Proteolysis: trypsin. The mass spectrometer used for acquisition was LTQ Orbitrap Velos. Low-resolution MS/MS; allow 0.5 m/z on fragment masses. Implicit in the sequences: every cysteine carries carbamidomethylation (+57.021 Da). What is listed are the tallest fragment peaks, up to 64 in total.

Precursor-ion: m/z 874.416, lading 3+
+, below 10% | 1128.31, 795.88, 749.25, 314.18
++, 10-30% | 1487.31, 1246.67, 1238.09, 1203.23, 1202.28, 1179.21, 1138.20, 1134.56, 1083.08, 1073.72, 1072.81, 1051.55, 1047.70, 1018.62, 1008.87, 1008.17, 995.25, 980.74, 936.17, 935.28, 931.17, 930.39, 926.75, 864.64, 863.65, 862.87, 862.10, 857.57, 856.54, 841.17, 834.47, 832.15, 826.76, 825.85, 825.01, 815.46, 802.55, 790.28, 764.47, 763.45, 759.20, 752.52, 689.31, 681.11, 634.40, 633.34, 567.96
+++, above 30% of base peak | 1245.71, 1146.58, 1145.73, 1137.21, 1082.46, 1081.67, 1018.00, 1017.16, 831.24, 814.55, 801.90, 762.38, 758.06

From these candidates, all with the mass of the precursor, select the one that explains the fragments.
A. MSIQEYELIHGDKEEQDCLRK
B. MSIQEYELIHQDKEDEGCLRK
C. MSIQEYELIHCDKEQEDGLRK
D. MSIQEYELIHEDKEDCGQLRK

Answer: B
Counting the matched b and y ions gives 11 for A, 18 for B, 11 for C and 12 for D.

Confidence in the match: 0.99
Annotated peaks: 314.18 = b3-H2O, 567.96 = y9²⁺, 633.34 = y5, 689.31 = y11²⁺, 752.52 = b6, 758.06 = y12²⁺, 762.38 = y6, 763.45 = y6+i, 801.90 = y19³⁺, 814.55 = y13²⁺, 825.85 = b20³⁺, 862.10 = y14-H2O²⁺, 930.39 = b15²⁺, 995.25 = b16²⁺, 1008.17 = y16-H2O²⁺, 1017.16 = y16²⁺, 1081.67 = y17²⁺, 1134.56 = y9, 1145.73 = y18²⁺, 1202.28 = y19²⁺, 1238.09 = b20²⁺, 1245.71 = y20²⁺